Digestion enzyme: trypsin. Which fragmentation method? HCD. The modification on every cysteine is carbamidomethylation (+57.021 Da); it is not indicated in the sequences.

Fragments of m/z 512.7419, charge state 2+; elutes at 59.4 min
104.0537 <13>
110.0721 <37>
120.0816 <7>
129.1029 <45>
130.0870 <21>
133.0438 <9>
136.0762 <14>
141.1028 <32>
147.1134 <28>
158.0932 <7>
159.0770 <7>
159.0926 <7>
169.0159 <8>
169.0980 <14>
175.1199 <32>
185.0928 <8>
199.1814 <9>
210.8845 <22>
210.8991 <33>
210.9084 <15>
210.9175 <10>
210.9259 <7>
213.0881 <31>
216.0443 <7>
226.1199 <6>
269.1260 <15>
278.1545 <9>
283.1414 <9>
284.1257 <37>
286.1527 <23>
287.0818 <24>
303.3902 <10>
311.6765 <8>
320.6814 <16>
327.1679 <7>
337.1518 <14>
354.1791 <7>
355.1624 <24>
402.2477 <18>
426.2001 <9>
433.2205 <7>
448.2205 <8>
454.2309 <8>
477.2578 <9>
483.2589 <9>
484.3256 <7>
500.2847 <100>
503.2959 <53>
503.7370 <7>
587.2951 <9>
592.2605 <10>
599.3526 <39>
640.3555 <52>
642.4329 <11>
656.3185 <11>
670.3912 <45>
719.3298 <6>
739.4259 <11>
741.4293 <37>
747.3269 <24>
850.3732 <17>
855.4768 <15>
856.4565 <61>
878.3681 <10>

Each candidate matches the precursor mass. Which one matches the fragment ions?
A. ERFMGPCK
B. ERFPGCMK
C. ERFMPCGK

B = ERFPGCMK.

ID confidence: 99%
Marked peaks: 147.1134 is y1 +K, 278.1545 is y2 +M, 592.2605 is y5 +PGC, 448.2205 is y7++ +RF, 286.1527 is b2 +ER, 433.2205 is b3 +F, 587.2951 is b5 +PG, 747.3269 is b6 +C, 878.3681 is b7 +M, 129.1029 is y1-H2O, 130.0870 is y1-NH3, 269.1260 is b2-NH3, 719.3298 is a6, 850.3732 is a7, 503.7370 is p-H2O++, 104.0537 is M immonium, 120.0816 is F immonium, 133.0438 is C(cam) immonium